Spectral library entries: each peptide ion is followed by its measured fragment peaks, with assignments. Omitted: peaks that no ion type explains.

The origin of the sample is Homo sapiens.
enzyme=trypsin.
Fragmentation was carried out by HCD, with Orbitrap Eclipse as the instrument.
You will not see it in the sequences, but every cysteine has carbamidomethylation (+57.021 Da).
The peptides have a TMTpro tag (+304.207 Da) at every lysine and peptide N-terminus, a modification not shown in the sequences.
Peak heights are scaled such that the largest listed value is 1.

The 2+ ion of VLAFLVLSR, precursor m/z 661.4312
(120.081;0.265) [imm(F)]
(158.093;0.153) [y1-NH3]
(175.119;0.533) [y1]
(262.151;0.160) [y2]
(332.197;0.317) [int LAF]
(358.209;0.224) [y3-NH3]
(376.288;0.217) [a1]
(404.283;0.304) [b1]
(517.367;0.173) [b2]
(588.404;0.589) [b3]
(734.457;0.288) [y6]
(735.473;1.000) [b4]
(805.495;0.380) [y7]
(848.557;0.785) [b5]
(918.578;0.713) [y8]
(947.628;0.300) [b6]
Chance of being right: 99%